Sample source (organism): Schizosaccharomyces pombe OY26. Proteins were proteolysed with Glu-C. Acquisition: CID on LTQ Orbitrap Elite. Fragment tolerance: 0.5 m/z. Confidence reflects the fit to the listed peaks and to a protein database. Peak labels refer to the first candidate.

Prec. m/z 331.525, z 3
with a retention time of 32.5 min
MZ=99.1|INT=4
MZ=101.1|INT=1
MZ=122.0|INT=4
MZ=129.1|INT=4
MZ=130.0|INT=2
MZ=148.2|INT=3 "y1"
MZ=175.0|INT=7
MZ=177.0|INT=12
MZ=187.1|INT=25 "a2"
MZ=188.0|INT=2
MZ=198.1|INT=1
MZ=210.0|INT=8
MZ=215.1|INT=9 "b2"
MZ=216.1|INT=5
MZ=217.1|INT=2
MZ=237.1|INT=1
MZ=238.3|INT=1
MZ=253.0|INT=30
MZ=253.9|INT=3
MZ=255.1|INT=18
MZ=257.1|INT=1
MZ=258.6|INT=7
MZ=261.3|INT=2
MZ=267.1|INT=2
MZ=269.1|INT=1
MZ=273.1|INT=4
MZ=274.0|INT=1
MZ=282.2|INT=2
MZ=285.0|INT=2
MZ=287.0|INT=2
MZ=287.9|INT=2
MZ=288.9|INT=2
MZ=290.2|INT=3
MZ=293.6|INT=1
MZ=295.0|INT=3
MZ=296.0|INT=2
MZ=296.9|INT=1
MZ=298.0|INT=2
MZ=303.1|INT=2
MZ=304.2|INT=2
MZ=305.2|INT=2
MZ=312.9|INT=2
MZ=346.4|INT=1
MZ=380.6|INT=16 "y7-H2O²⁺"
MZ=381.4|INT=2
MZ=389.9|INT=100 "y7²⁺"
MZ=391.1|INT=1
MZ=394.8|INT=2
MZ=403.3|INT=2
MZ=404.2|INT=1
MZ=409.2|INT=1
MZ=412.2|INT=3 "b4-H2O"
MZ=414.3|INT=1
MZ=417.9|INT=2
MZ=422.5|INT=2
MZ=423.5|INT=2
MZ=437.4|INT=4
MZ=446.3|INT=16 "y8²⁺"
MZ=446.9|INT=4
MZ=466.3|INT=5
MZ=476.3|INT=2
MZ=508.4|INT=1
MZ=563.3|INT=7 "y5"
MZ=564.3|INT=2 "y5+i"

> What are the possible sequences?
1. TLSKSSKLE, 99%

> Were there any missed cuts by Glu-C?
Zero.

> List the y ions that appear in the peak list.
y1, y5, y7 and y8.

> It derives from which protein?
Sporulation-specific protein 15 (spo15, Q10411), residues 981 to 989.